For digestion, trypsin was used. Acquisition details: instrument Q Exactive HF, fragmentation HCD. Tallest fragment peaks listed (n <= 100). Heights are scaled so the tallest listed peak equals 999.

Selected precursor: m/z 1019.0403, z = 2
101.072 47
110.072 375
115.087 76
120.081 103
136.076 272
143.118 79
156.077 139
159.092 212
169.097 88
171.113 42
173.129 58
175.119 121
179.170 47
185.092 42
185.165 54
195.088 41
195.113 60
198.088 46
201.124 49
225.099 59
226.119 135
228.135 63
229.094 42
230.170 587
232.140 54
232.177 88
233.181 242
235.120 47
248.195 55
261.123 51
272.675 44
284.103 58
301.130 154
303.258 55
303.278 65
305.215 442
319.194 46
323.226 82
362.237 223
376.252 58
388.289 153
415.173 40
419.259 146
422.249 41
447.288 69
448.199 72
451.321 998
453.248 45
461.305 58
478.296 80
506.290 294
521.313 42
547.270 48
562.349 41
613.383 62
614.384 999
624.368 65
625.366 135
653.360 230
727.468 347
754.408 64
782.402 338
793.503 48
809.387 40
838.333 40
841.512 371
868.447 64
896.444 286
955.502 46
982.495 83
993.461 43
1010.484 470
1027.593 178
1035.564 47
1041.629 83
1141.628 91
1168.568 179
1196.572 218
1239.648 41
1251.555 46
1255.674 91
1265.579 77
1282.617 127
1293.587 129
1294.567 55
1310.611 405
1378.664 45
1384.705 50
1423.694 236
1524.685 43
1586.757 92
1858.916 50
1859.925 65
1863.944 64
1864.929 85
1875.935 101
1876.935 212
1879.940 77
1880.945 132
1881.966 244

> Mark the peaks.
451.321	y(1)
614.384	y(2)
727.468	y(3)
841.512	y(4)
1027.593	y(5)
1141.628	y(6)
1255.674	y(7)
362.237	b(1)
419.259	b(2)
506.290	b(3)
653.360	b(4)
782.402	b(5)
896.444	b(6)
1010.484	b(7)
1196.572	b(8)
1310.611	b(9)
1423.694	b(10)
1586.757	b(11)
993.461	b(7)-NH3
1293.587	b(9)-NH3
478.296	a(3)
625.366	a(4)
754.408	a(5)
868.447	a(6)
982.495	a(7)
1168.568	a(8)
1282.617	a(9)
228.135	int(NI)
229.094	int(NN)
301.130	int(NW)
415.173	int(NNW)
120.081	F immonium
136.076	Y immonium
159.092	W immonium
305.215	tag ion

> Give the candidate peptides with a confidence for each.
(tmtpro)-GGSFENNWNIYK(tmtpro) (very high, 99%)